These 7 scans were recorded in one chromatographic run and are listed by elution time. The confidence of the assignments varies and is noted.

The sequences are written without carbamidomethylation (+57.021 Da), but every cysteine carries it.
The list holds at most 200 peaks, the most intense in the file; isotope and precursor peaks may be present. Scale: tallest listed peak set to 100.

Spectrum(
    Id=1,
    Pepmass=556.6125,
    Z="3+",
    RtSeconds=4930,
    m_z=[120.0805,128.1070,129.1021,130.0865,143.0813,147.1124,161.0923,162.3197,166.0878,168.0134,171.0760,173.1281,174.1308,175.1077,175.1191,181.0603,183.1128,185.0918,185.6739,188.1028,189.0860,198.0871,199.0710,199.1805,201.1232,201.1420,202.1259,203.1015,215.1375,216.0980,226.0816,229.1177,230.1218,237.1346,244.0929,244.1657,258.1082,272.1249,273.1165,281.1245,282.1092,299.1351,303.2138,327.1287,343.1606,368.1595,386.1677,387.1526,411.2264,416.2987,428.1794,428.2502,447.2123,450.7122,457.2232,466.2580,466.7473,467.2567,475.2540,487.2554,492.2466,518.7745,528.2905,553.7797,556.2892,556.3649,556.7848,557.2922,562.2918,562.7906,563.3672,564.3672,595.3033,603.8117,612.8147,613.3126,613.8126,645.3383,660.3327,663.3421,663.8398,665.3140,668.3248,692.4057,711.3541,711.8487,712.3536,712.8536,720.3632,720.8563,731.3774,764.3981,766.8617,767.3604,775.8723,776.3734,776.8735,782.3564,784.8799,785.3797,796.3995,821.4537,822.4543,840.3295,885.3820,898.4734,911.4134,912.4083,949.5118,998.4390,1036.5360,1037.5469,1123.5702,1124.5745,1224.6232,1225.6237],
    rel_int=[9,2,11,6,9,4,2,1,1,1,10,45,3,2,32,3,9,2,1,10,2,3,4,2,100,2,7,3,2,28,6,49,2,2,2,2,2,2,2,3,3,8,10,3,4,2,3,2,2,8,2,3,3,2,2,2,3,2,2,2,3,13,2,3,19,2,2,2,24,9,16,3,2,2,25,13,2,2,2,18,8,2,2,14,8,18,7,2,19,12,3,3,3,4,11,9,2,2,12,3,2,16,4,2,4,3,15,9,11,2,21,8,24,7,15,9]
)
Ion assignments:
a2: 201.1232
b2: 229.1177
y1: 175.1191
NT internal: 216.0980
y10^2: 612.8147
y9^2: 562.2918
y9: 1123.5702
y8: 1036.5360
y12^2: 720.3632
y11^2: 663.3421
y12-NH3^2: 711.8487
y4: 563.3672
y6: 821.4537
y10: 1224.6232
y5: 692.4057
y8^2: 518.7745
y10^2 M+1: 613.3126
y13^2: 784.8799
y7: 949.5118
y13-H2O^2: 775.8723
y2: 303.2138
TS-H2O internal: 171.0760
NT-CO internal: 188.1028
y9^2 M+1: 562.7906
y13-H2O^2 M+1: 776.3734
y10 M+1: 1225.6237
imm(F): 120.0805
y12-H2O^2: 711.3541
y3: 416.2987
y11^2 M+1: 663.8398
y8 M+1: 1037.5469
a2 M+1: 202.1259
y12-NH3^2 M+1: 712.3536
y9 M+1: 1124.5745
EN-H2O internal: 226.0816
y6 M+1: 822.4543
b3: 343.1606
TT internal: 203.1015
NT-H2O internal: 198.0871
y13^2 M+1: 785.3797
y9-NH3^2: 553.7797
y4 M+1: 564.3672
y7-NH3^2: 466.7473
TT-CO internal: 175.1077
y13-H2O^2 M+2: 776.8735
TT-H2O internal: 185.0918
y7-H2O^2: 466.2580
EN internal: 244.0929
QE internal: 258.1082
y12-NH3^2 M+2: 712.8536
QEE internal: 387.1526
TS-CO internal: 161.0923
y10^2 M+2: 613.8126
TS internal: 189.0860
y7^2: 475.2540
y10-H2O^2: 603.8117
b2 M+1: 230.1218
y6^2: 411.2264
Shortlist:
1) VENTTSSQEEFLKR | 75%

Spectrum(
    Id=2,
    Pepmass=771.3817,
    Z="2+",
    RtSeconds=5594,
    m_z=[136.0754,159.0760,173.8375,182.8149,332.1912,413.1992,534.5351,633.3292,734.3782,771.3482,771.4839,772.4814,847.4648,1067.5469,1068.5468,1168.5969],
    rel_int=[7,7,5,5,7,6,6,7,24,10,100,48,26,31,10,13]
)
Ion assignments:
y10: 1067.5469
y8: 847.4648
y7: 734.3782
y11: 1168.5969
y10 M+1: 1068.5468
b2: 159.0760
imm(Y): 136.0754
y6: 633.3292
Shortlist:
1) TGSQTGYLTATANTR | 90%
Cleavage: one end was not made by the enzyme
Order not shown by the fragments: T1-G2, S3-Q4, G6-Y7, A10-R15

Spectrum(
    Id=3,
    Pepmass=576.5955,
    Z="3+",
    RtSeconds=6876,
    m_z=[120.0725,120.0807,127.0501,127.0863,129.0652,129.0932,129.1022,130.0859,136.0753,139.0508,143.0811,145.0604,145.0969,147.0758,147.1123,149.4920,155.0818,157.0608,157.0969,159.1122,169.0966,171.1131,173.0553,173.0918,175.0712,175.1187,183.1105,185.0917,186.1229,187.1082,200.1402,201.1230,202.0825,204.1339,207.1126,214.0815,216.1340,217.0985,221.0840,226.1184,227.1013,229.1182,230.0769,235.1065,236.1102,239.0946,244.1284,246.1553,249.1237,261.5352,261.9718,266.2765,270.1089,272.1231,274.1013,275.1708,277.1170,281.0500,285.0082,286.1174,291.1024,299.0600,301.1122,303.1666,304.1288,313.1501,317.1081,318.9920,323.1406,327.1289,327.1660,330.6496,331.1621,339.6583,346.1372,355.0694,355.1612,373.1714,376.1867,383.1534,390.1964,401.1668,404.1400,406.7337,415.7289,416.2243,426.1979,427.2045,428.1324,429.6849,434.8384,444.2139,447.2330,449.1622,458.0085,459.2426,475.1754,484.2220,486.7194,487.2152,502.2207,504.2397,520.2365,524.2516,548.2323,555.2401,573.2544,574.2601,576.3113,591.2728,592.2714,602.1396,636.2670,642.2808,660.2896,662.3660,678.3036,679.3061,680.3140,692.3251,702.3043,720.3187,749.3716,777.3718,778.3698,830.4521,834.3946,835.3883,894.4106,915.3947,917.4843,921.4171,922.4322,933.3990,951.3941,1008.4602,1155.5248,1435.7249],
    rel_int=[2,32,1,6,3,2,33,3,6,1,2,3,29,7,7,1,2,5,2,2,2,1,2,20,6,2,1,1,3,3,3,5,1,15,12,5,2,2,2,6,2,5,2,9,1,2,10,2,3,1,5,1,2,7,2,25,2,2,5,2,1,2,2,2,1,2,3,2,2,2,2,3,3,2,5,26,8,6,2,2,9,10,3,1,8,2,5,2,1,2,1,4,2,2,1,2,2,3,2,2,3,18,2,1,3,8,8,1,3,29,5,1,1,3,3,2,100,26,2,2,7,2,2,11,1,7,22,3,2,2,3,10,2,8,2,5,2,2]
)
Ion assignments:
y7: 678.3036
y1-H2O: 129.1022
imm(F): 120.0807
y6: 591.2728
a2: 145.0969
y7 M+1: 679.3061
y3: 275.1708
y9: 834.3946
b2: 173.0918
y5: 504.2397
y2: 204.1339
FS-CO internal: 207.1126
y8: 777.3718
SGV internal: 244.1284
y10: 921.4171
N[Deamidated]GVE internal: 401.1668
y4: 390.1964
FS internal: 235.1065
b10-H2O: 933.3990
b6: 573.2544
b6-H2O: 555.2401
SS-CO internal: 147.0758
N[Deamidated]GV internal: 272.1231
y1: 147.1123
b7-H2O: 702.3043
SGV-H2O internal: 226.1184
y4-NH3: 373.1714
SS internal: 175.0712
SS-H2O internal: 157.0608
VE internal: 229.1182
y11: 1008.4602
y6 M+1: 592.2714
VE-CO internal: 201.1230
b5-H2O: 426.1979
SG internal: 145.0604
y7-H2O^2: 330.6496
SSGV internal: 331.1621
EF-CO internal: 249.1237
y7-H2O: 660.2896
y2-H2O: 186.1229
SND internal: 317.1081
y1-NH3: 130.0859
y2-NH3: 187.1082
SSND internal: 404.1400
AG internal: 129.0652
b7: 720.3187
GV internal: 157.0969
NDA internal: 301.1122
TN[Deamidated]G internal: 274.1013
y12: 1155.5248
FS-H2O internal: 217.0985
y5-NH3: 487.2152
VEF internal: 376.1867
EF internal: 277.1170
b5-H2O M+1: 427.2045
N[Deamidated]G internal: 173.0553
b2-H2O: 155.0818
ND internal: 230.0769
y7^2: 339.6583
y7 M+2: 680.3140
y14^2: 692.3251
b3-H2O: 270.1089
b4-H2O: 327.1289
y8 M+1: 778.3698
b6 M+1: 574.2601
FS internal M+1: 236.1102
SG-H2O internal: 127.0501
SN internal: 202.0825
Shortlist:
1) ATN[Deamidated]GVEFSSGVSSNDAGK | 95%
Order not shown by the fragments: A1-T2, N3-G4, V5-E6

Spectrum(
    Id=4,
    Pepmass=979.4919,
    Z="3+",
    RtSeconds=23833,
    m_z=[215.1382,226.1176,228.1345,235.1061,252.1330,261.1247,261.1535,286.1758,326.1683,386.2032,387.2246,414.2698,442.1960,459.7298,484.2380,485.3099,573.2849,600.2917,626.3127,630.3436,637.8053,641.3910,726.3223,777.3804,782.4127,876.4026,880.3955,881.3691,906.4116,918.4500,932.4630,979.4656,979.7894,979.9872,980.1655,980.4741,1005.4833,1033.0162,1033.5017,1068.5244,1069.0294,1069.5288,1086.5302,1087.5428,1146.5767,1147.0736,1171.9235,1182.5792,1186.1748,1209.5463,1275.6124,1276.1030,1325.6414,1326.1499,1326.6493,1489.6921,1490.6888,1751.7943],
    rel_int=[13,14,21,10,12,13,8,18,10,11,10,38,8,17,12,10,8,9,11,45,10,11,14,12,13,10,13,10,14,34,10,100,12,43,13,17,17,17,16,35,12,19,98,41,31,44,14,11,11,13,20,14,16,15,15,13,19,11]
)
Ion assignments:
y9-H2O: 1086.5302
y5: 630.3436
y21^2 M+1: 1147.0736
y9-H2O M+1: 1087.5428
y19^2: 1068.5244
y21^2: 1146.5767
AGV internal: 228.1345
y19^2 M+2: 1069.5288
b3: 286.1758
y8: 1005.4833
y18^2: 1033.0162
y25^2: 1325.6414
y25^2 M+2: 1326.6493
y25^2 M+1: 1326.1499
y7: 906.4116
IT internal: 215.1382
b9-H2O: 782.4127
y6: 777.3804
y19^2 M+1: 1069.0294
b5-H2O: 484.2380
b7-H2O: 626.3127
y15: 1751.7943
y15^2: 876.4026
b4: 387.2246
b6: 573.2849
Shortlist:
1) TAITDAAGVASLLSTAECVVVEM[Oxidation]PKEEK isolated at M+1 | 90%
Order not shown by the fragments: T1-I3, D5-A6, G8-V9, S11-L13, S14-V20, P24-K28

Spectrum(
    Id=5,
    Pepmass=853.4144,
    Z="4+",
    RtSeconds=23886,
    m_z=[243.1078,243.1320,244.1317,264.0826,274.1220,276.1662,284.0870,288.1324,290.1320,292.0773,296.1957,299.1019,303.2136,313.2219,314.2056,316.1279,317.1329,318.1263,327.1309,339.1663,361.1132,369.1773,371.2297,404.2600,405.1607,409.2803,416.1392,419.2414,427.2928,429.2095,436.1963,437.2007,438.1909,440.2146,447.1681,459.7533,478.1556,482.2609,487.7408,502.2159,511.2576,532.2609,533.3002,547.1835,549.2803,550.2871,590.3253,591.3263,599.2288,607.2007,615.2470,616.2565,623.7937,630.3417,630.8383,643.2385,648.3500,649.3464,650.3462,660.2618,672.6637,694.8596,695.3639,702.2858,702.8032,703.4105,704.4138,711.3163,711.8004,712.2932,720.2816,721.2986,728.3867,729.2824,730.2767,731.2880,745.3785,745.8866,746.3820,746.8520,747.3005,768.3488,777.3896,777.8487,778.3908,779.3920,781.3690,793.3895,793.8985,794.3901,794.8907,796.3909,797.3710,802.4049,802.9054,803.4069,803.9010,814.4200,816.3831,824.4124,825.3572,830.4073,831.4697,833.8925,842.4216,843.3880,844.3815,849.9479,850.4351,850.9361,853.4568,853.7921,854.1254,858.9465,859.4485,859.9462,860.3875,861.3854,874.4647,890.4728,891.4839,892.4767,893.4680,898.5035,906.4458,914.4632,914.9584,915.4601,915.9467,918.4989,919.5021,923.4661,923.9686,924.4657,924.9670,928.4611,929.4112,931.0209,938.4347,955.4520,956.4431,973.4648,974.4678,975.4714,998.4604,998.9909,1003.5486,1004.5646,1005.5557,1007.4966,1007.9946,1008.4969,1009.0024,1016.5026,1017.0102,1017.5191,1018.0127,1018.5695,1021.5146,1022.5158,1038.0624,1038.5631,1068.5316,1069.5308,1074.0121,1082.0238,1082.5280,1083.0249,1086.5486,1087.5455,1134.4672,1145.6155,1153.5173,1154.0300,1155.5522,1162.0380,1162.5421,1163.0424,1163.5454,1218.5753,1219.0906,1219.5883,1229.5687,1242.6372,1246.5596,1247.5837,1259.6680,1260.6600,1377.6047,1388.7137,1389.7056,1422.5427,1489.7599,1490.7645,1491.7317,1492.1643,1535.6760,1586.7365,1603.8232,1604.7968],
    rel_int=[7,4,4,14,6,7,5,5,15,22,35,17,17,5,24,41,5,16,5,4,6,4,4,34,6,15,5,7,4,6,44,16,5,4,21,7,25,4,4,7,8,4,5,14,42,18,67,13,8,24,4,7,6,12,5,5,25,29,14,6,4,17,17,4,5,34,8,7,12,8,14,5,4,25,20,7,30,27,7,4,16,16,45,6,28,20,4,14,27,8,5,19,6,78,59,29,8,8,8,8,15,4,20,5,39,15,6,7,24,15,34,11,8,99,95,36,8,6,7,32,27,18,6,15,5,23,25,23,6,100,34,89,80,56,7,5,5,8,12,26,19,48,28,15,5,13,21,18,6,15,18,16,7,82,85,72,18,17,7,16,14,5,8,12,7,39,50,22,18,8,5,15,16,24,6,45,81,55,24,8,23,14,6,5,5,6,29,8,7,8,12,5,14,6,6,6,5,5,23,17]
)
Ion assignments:
y8: 918.4989
y15^2: 858.9465
y15^2 M+1: 859.4485
y16^2: 923.4661
y17^2 M+1: 1017.0102
y17^2: 1016.5026
y19^2 M+1: 1162.5421
y16^2 M+1: 923.9686
y14^2: 802.4049
y17^2 M+2: 1017.5191
y5: 590.3253
y14^2 M+1: 802.9054
y16^2 M+2: 924.4657
y19^2 M+2: 1163.0424
y18^2 M+1: 1082.5280
b9: 973.4648
y19^2: 1162.0380
WE internal: 316.1279
y18^2: 1082.0238
b8: 842.4216
y15^2 M+2: 859.9462
b3-H2O: 296.1957
y3: 404.2600
y6: 703.4105
y8 M+1: 919.5021
y13^2: 745.3785
y14^2 M+2: 803.4069
y11: 1259.6680
b9 M+1: 974.4678
y14-NH3^2: 793.8985
y13^2 M+1: 745.8866
b9-H2O: 955.4520
y16-H2O^2 M+1: 914.9584
CMW internal: 478.1556
b3: 314.2056
y19^2 M+3: 1163.5454
y15-NH3^2: 850.4351
CMWE internal: 607.2007
y14: 1603.8232
y16-H2O^2: 914.4632
y16-H2O^2 M+2: 915.4601
CM internal: 292.0773
y18^2 M+2: 1083.0249
MWE internal: 447.1681
y7: 831.4697
b9-NH3: 956.4431
y17-H2O^2 M+1: 1007.9946
y17^2 M+3: 1018.0127
b10: 1086.5486
y2: 303.2136
y12^2: 694.8596
y12^2 M+1: 695.3639
MW internal: 318.1263
y19-NH3^2: 1153.5173
y17-H2O^2 M+2: 1008.4969
b9 M+2: 975.4714
b4-H2O: 409.2803
y10: 1145.6155
y15-NH3^2 M+1: 850.9361
y17-H2O^2: 1007.4966
MW-CO internal: 290.1320
CM-CO internal: 264.0826
y14-H2O^2: 793.3895
y13: 1489.7599
y5 M+1: 591.3263
y11^2: 630.3417
b10-NH3: 1069.5308
y12 M+1: 1389.7056
y12: 1388.7137
y20^2: 1218.5753
b10 M+1: 1087.5455
b10-H2O: 1068.5316
b8-H2O: 824.4124
y6 M+1: 704.4138
y17-H2O^2 M+3: 1009.0024
y13^2 M+2: 746.3820
y16^2 M+3: 924.9670
y8^2: 459.7533
NQ internal: 243.1078
b12: 1377.6047
y15-H2O^2: 849.9479
IC internal: 274.1220
y13 M+1: 1490.7645
b11-NH3: 1229.5687
WEI internal: 429.2095
MIC internal: 405.1607
WE-CO internal: 288.1324
y11^2 M+1: 630.8383
b11: 1246.5596
y4: 533.3002
GEDN internal: 416.1392
y11-NH3: 1242.6372
WE internal M+1: 317.1329
b4: 427.2928
EI internal: 243.1320
b7: 728.3867
ISIG internal: 371.2297
Shortlist:
1) IISIGEDNMICMWEINTENQVSQLGETKR isolated at M+2 | 99%
Order not shown by the fragments: I1-S3, G5-D7, Q20-V21, K28-R29

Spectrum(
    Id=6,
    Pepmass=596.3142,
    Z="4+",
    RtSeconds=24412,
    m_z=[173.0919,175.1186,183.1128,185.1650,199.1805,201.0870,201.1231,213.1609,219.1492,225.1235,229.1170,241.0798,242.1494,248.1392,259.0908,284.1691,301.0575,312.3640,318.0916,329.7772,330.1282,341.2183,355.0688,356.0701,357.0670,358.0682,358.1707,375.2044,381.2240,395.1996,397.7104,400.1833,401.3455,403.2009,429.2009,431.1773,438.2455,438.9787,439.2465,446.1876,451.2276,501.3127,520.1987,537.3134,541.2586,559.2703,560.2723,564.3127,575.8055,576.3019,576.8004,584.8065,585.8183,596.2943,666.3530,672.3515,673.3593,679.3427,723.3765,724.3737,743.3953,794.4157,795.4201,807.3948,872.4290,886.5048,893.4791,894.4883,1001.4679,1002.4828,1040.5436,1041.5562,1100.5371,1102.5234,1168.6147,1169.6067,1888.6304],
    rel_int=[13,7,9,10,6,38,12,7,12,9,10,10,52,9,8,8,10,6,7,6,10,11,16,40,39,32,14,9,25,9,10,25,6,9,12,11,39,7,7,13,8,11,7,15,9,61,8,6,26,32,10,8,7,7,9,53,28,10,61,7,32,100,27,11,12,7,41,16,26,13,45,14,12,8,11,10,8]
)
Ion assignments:
y8: 794.4157
y7: 723.3765
b5: 559.2703
b6: 672.3515
IQ internal: 242.1494
y10: 1040.5436
y9: 893.4791
y4: 438.2455
AE internal: 201.0870
y11-NH3^2: 576.3019
b7: 743.3953
b6 M+1: 673.3593
y8 M+1: 795.4201
y11-H2O^2: 575.8055
b9: 1001.4679
y3: 381.2240
y9 M+1: 894.4883
y5: 537.3134
y10 M+1: 1041.5562
AE-CO internal: 173.0919
b4: 446.1876
DL-CO internal: 201.1231
b8: 872.4290
b10: 1100.5371
y11: 1168.6147
VIQ internal: 341.2183
SDDL internal: 431.1773
DL internal: 229.1170
y8^2: 397.7104
VI-CO internal: 185.1650
EE-H2O internal: 241.0798
AEE internal: 330.1282
y11-NH3^2 M+1: 576.8004
b5-H2O: 541.2586
QFV internal: 375.2044
y6: 666.3530
b5 M+1: 560.2723
EE internal: 259.0908
y11^2: 584.8065
y2: 284.1691
y4 M+1: 439.2465
y7 M+1: 724.3737
VI internal: 213.1609
SDD internal: 318.0916
Shortlist:
1) KSDDLIAEEVIQFVAGEVGPHK isolated at M+1 | 99%
Order not shown by the fragments: K1-D4, H21-K22

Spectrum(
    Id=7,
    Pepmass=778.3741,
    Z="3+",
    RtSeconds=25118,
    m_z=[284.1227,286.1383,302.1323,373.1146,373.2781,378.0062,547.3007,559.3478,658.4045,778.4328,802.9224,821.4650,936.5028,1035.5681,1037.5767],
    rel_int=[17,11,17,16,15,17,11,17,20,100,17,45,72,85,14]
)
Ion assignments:
y9: 1035.5681
y8: 936.5028
y7: 821.4650
y6: 658.4045
b3-H2O: 284.1227
y5: 559.3478
b3: 302.1323
y3: 373.2781
VEG internal: 286.1383
Shortlist:
1) ATEVCSFCETIVDYVEGLIK | 90%
Cleavage: one end was not made by the enzyme
Order not shown by the fragments: A1-E3, V4-I11, E16-G17, L18-K20

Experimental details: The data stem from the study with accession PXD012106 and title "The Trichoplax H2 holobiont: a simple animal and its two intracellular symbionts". Sample: Trichoplax sp. H2. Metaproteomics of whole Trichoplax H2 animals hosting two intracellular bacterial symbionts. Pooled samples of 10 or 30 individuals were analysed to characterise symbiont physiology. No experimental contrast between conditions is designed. Experimental condition: material: whole animals. For digestion, trypsin was used. Spectra from Q Exactive, fragmentation method HCD.